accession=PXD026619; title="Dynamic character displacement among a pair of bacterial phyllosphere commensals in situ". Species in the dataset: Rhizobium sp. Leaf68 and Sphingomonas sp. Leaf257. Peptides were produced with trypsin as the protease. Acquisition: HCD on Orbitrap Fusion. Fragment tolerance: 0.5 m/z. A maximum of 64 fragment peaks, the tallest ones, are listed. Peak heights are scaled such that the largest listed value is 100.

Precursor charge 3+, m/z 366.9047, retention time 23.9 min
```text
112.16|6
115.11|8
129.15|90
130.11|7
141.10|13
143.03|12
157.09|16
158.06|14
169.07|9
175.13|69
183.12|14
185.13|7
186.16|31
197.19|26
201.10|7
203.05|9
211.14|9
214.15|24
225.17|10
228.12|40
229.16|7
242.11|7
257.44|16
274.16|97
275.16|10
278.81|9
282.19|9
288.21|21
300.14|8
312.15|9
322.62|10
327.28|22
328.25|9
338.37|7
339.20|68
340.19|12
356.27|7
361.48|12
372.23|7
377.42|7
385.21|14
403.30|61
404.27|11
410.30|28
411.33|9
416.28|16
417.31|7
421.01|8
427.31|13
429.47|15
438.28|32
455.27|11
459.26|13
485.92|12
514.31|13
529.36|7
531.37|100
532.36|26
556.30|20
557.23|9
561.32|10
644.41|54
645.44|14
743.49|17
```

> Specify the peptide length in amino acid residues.
Number of residues: 9.

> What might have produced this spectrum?
* KINVIKEVR, probability 0.99

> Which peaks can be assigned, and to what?
* 175.13 = y1
* 274.16 = y2
* 403.30 = y3
* 531.37 = y4
* 644.41 = y5
* 322.62 = y5++
* 743.49 = y6
* 372.23 = y6++
* 429.47 = y7++
* 485.92 = y8++
* 242.11 = b2
* 356.27 = b3
* 455.27 = b4
* 228.12 = b4++
* 157.09 = y1-H2O
* 385.21 = y3-H2O
* 514.31 = y4-NH3
* 225.17 = b2-NH3
* 338.37 = b3-H2O
* 339.20 = b3-NH3
* 214.15 = a2
* 404.27 = y3 iso1
* 532.36 = y4 iso1
* 645.44 = y5 iso1

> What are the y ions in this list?
y1, y2, y3, y4, y5, y6, y7 and y8.

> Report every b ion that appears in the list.
b2, b3 and b4.

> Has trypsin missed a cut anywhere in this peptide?
No cut occurred after K1 and K6, so the count is 2.

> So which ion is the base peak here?
The peak at m/z 531.37 belongs to y4, i.e. the last 4 residues (KEVR), charge 1+.